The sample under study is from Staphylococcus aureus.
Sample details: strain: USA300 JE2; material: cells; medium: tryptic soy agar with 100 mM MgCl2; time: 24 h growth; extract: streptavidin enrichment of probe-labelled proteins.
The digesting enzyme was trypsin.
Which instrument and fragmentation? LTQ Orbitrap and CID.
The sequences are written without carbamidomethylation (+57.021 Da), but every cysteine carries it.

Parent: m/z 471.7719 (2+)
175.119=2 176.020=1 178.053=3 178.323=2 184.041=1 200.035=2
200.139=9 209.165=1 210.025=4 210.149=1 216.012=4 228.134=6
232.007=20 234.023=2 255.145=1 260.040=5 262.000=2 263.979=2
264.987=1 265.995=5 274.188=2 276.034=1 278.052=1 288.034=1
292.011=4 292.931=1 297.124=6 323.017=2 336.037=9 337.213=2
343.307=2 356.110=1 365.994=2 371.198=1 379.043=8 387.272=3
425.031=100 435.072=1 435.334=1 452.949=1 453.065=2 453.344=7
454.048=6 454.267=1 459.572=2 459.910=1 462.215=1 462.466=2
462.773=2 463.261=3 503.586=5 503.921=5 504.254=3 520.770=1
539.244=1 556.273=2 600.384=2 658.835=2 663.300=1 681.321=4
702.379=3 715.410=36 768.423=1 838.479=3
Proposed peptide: NIDNVLVR (good)
Modifications: none
Calculated mass: 941.5294 Da
Mass error: -0.2 ppm
Share of listed intensity explained: 21%
Bond coverage: 5 of 7
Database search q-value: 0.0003
Cleavage: one end was not made by the enzyme
Residues whose order the peaks leave open: N1-I2, N4-V5
Fragment annotation:
175.119=2 [y1] 176.020=1 [none] 178.053=3 [none] 178.323=2 [none] 184.041=1 [none] 200.035=2 [none]
200.139=9 [a2] 209.165=1 [none] 210.025=4 [none] 210.149=1 [none] 216.012=4 [none] 228.134=6 [b2]
232.007=20 [none] 234.023=2 [none] 255.145=1 [none] 260.040=5 [none] 262.000=2 [none] 263.979=2 [none]
264.987=1 [none] 265.995=5 [none] 274.188=2 [y2] 276.034=1 [none] 278.052=1 [none] 288.034=1 [none]
292.011=4 [none] 292.931=1 [none] 297.124=6 [none] 323.017=2 [none] 336.037=9 [none] 337.213=2 [none]
343.307=2 [none] 356.110=1 [none] 365.994=2 [none] 371.198=1 [none] 379.043=8 [none] 387.272=3 [y3]
425.031=100 [none] 435.072=1 [none] 435.334=1 [none] 452.949=1 [none] 453.065=2 [none] 453.344=7 [none]
454.048=6 [none] 454.267=1 [none] 459.572=2 [none] 459.910=1 [none] 462.215=1 [none] 462.466=2 [none]
462.773=2 [none] 463.261=3 [p-NH3^2] 503.586=5 [none] 503.921=5 [none] 504.254=3 [none] 520.770=1 [none]
539.244=1 [b5-NH3] 556.273=2 [b5] 600.384=2 [y5] 658.835=2 [none] 663.300=1 [none] 681.321=4 [none]
702.379=3 [none] 715.410=36 [y6] 768.423=1 [b7] 838.479=3 [none]